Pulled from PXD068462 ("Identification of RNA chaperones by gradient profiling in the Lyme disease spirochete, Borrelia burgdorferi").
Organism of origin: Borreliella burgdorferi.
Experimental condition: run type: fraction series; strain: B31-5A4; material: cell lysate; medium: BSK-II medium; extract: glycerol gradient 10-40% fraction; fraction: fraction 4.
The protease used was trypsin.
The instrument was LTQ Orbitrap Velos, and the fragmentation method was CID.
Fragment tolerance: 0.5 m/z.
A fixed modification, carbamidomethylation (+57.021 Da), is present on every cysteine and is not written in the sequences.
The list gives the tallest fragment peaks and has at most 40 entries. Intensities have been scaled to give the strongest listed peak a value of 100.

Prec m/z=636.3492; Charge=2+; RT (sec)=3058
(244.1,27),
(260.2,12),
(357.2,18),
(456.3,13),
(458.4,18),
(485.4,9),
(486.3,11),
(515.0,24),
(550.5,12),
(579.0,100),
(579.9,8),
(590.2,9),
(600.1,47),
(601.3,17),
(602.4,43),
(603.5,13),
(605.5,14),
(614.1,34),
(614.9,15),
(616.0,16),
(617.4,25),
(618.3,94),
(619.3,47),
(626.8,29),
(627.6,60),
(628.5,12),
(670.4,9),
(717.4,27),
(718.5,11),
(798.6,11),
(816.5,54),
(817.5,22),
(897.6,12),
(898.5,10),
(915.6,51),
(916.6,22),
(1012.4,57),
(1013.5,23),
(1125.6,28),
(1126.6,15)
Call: DGAIVVDGREIK (prob. 0.99)
Modified residues: none
Calculated monoisotopic mass: 1270.6881 Da
Precursor error: -3.4 ppm
Explained intensity: 62%
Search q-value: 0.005
Organism: Borreliella burgdorferi
Precursor neutral mass: 1270.684 Da
Identified fragments: y2+ = 260.2, y5+ = 602.4, y6+ = 717.4, y7+ = 816.5, y8+ = 915.6, y8++ = 458.4, y9++ = 515.0, y10++ = 550.5, y11++ = 579.0, b3+ = 244.1, b4+ = 357.2, b5+ = 456.3, b7+ = 670.4, b10+ = 1012.4, b11+ = 1125.6, y8-H2O+ = 897.6, parent-H2O++ = 627.6, y5+ isotope = 603.5, y6+ isotope = 718.5, y7+ isotope = 817.5, y8+ isotope = 916.6, b10+ isotope = 1013.5, b11+ isotope = 1126.6